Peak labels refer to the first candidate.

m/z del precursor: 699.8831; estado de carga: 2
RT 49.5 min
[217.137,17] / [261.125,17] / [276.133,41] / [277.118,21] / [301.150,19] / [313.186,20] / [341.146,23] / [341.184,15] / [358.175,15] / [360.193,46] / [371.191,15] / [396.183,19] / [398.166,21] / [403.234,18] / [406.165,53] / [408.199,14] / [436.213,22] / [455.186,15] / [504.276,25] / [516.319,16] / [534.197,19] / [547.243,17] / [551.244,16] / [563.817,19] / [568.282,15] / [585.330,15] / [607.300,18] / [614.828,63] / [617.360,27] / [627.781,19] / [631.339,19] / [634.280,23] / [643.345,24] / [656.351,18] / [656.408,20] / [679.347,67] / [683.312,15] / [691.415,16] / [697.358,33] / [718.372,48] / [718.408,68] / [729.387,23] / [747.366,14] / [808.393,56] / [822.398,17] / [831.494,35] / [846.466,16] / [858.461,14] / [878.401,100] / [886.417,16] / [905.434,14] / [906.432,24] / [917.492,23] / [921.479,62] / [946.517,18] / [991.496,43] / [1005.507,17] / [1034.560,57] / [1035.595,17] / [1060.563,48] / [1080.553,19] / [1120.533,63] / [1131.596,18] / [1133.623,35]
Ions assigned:
403.234,y(3)+
504.276,y(4)+
617.360,y(5)+
718.408,y(6)+
831.494,y(7)+
946.517,y(8)+
1060.563,y(9)+
1131.596,y(10)+
614.828,y(11)++
643.345,y(12)++
436.213,b(5)-NH3+
551.244,b(6)-NH3+
398.166,PAND internal
Interpretation: LGPANDLTLTLDR
Confidence: 0.99
PTMs: none
Explained intensity: 23%
Bonds covered: 10 of 12
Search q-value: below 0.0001
Measured neutral mass: 1397.752 Da
Residues the ladder does not order: L11-R13
Probable co-eluting peptide: FEELC[Carbamidomethyl]SDLLDR (2+, m/z 698.82): b(2)+ 277.118, y(5)+ 631.339, y(6)+ 718.372, y(7)+ 878.401, y(9)+ 1120.533

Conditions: Biological source: Arabidopsis thaliana. Sample conditions: extract: IgG bead affinity purification, in-gel tryptic digest. Digestion: trypsin. Instrument for these spectra: maXis.